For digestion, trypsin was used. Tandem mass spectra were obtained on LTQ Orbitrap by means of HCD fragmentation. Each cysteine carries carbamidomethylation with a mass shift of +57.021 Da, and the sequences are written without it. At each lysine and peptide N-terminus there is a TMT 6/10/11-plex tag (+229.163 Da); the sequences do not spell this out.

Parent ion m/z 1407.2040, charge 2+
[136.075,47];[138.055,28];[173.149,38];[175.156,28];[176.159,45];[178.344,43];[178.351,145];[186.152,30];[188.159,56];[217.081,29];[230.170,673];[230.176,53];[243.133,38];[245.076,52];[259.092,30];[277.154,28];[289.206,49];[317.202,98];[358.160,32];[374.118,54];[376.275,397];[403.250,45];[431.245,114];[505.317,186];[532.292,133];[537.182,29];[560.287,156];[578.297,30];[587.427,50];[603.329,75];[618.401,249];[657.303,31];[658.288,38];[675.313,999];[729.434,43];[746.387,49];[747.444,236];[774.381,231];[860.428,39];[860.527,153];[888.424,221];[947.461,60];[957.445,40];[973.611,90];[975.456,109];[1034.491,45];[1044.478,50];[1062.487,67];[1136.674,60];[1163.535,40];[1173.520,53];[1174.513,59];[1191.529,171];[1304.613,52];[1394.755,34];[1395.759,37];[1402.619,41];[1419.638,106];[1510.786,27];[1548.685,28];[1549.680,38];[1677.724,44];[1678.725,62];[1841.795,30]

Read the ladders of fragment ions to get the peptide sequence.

For precursor m/z 1407.2040 and charge 2+: neutral mass 2812.393 Da.

y ladder, starting at 19.018 for water plus a proton, read from the C-terminus:
y1 376.275: +357.257 = K(+229.16)
y2 505.317: +129.042 = E
y3 618.401: +113.084 = L/I
y4 747.444: +129.043 = E
y5 860.527: +113.083 = L/I
y6 973.611: +113.084 = L/I
y7 1136.674: +163.063 = Y
y9 1394.755: +258.081 = possibly E + E
Delta mass, final y ion to intact peptide (MH+): 1418.65 = an unresolved gap

Stepping through the b ions from the N-terminus, beginning from a proton (1.007):
b1 317.202: +316.195 = S with the terminal +229.16
b2 431.245: +114.043 = N
b3 560.287: +129.042 = E
b4 675.313: +115.026 = D
b5 774.381: +99.068 = V
b6 888.424: +114.043 = N
b7 975.456: +87.032 = S
b8 1062.487: +87.031 = S
b9 1191.529: +129.042 = E
b10 1304.613: +113.084 = L/I
b11 1419.638: +115.025 = D
b12 1548.685: +129.047 = E
b13 1677.724: +129.039 = E

Matched peptide: SNEDVNSSELDEEYLIELEK. Calculated mass: 2812.391 Da. These steps cannot tell L from I.

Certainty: 0.99
Peaks accounted for:
* 675.313 = b4
* 230.170 = tag ion
* 376.275 = y1
* 618.401 = y3
* 747.444 = y4
* 774.381 = b5
* 888.424 = b6
* 505.317 = y2
* 1191.529 = b9
* 560.287 = b3
* 860.527 = y5
* 532.292 = a3
* 431.245 = b2
* 975.456 = b7
* 1419.638 = b11
* 317.202 = b1
* 973.611 = y6
* 1062.487 = b8
* 1678.725 = b13 isotope
* 1136.674 = y7
* 947.461 = a7
* 1174.513 = b9-NH3
* 374.118 = internal DEE
* 1173.520 = b9-H2O
* 1304.613 = b10
* 245.076 = internal ED
* 1044.478 = b8-H2O
* 746.387 = y10-H2O++
* 289.206 = a1
* 136.075 = immonium Y
* 1034.491 = a8
* 403.250 = a2
* 1677.724 = b13
* 729.434 = y4-H2O
* 1402.619 = b11-NH3
* 957.445 = b7-H2O
* 1163.535 = a9
* 860.428 = a6
* 243.133 = internal EL
* 658.288 = b4-NH3
* 1549.680 = b12 isotope
* 1395.759 = y9 isotope
* 1394.755 = y9
* 358.160 = internal ELD
* 657.303 = b4-H2O
* 259.092 = internal EE
* 217.081 = internal SE
* 537.182 = internal DEEY
* 277.154 = internal YL
* 1548.685 = b12